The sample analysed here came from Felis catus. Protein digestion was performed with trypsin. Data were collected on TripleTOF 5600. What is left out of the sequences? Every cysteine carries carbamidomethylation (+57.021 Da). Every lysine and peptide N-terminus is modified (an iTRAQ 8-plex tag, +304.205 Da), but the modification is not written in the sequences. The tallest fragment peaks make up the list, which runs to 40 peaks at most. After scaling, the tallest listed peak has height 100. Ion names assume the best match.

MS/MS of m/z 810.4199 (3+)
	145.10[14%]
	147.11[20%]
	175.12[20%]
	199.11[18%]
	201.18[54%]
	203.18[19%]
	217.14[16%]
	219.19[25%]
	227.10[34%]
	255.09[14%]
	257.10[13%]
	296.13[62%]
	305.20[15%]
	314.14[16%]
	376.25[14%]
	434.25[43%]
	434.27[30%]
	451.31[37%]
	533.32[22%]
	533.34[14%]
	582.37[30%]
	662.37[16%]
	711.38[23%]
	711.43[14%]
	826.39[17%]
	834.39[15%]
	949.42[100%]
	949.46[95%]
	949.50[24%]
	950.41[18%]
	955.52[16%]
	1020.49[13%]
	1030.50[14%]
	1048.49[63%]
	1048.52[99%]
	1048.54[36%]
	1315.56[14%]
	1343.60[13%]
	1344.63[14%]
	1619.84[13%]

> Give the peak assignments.
y1	451.31
y2	582.37
y3	711.38
y5	955.52
b1	434.25
b2	533.32
b3	662.37
b6	949.42
b7	1048.52
b7-18	1030.50
b10-18	1343.60

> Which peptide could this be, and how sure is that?
1. EVEGDDVPESIMLEMK, probability 99%

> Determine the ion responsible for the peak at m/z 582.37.
The peak at m/z 582.37 is assigned to y2, which represents the last 2 residues (MK), charge 1+.

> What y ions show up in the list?
y1, y2, y3 and y5.